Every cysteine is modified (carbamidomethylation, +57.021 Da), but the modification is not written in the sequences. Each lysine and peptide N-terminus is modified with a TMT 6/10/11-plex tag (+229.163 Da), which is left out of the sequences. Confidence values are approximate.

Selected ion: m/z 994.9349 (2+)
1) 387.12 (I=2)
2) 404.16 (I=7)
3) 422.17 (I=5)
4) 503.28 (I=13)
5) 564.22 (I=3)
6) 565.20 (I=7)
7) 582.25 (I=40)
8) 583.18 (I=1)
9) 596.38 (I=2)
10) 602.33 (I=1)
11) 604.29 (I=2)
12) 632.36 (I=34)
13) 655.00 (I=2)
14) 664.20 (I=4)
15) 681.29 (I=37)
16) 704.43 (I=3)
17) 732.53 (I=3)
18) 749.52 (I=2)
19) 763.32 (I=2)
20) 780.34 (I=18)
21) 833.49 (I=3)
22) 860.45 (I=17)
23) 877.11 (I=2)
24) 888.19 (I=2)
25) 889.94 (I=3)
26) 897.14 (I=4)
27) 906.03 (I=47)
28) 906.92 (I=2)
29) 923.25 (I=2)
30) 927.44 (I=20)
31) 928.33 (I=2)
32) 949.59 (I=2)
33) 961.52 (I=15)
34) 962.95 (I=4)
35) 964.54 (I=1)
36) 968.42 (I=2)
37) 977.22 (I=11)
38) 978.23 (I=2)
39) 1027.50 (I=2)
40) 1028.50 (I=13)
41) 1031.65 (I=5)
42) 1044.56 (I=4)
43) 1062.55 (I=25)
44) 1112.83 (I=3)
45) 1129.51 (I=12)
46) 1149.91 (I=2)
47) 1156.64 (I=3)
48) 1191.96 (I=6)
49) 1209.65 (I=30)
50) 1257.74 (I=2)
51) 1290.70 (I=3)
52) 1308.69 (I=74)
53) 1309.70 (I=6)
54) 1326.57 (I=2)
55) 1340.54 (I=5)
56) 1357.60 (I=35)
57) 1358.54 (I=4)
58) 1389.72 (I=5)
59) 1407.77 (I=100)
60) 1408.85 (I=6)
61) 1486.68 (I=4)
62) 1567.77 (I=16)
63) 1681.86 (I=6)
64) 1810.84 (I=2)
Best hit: SADEPMTTFVVCNEC
Posterior probability: 0.99
PTMs: only the fixed ones | Chemical formula: C79[13C]4H130N19[15N]O30S3 | Mass error: +1.2 ppm | Explained intensity: 82% | Cleavages seen: 11 of 14 | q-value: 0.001 | Observed mass: 1987.855 Da | Cleavage: one end was not made by the enzyme | Order not shown by the fragments: S1-D3, P5-M6
Peak assignments:
m/z 422.17: y3
m/z 582.25: y4
m/z 681.29: y5
m/z 780.34: y6
m/z 927.44: y7
m/z 1028.50: y8
m/z 1129.51: y9
m/z 1357.60: y11
m/z 1486.68: y12
m/z 503.28: b3
m/z 632.36: b4
m/z 860.45: b6
m/z 961.52: b7
m/z 1062.55: b8
m/z 1209.65: b9
m/z 1308.69: b10
m/z 1407.77: b11
m/z 1567.77: b12
m/z 1681.86: b13
m/z 1810.84: b14
m/z 404.16: y3-18
m/z 564.22: y4-18
m/z 565.20: y4-17
m/z 664.20: y5-17
m/z 763.32: y6-17
m/z 1340.54: y11-17
m/z 1044.56: b8-18
m/z 1290.70: b10-18
m/z 1389.72: b11-18
m/z 583.18: y4 13C
m/z 928.33: y7 13C
m/z 1309.70: b10 13C
m/z 1358.54: y11 13C
m/z 1408.85: b11 13C

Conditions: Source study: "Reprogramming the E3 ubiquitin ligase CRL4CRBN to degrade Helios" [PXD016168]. This sample is of Homo sapiens origin. enzyme=trypsin. Fragmentation: CID; instrument: Orbitrap Fusion Lumos. Low-resolution MS/MS; allow 0.5 m/z on fragment masses.